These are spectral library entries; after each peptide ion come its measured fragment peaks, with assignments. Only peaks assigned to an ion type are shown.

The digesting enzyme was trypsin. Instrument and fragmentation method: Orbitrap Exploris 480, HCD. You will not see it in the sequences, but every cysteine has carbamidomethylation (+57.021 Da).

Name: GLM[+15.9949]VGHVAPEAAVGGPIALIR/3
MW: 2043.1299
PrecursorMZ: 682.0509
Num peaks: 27
143.118 9 a2
171.113 4 b2
175.120 8 y1
199.108 3 int PE-CO
227.102 10 int PE
298.141 11 int APE
341.733 10 y6++
369.175 4 int APEA
401.290 3 y3
472.326 10 y4
504.252 13 b10++
539.771 23 b11++
575.288 9 b12++
585.409 4 y5
611.298 7 b6
710.363 8 b7
717.401 3 b8-CH4SO
739.483 21 y7
781.402 26 b8
796.503 100 y8
895.575 20 y9
966.614 6 y10
1007.499 9 b10
1037.650 3 y11
1078.534 12 b11
1121.582 3 a12
1149.569 22 b12
Probability correct: 99%

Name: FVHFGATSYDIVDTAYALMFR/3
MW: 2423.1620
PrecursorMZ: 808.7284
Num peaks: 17
120.081 53 imm(F)
136.076 100 imm(Y)
175.119 43 y1
384.202 18 b3
453.228 21 y3
563.250 17 b10++
566.314 20 y4
637.351 44 y5
659.331 14 b6
800.413 78 y6
871.447 30 y7
972.498 35 y8
1069.517 14 y9-H2O
1087.524 66 y9
1125.499 83 b10
1186.595 28 y10
1238.585 29 b11
Probability correct: 99%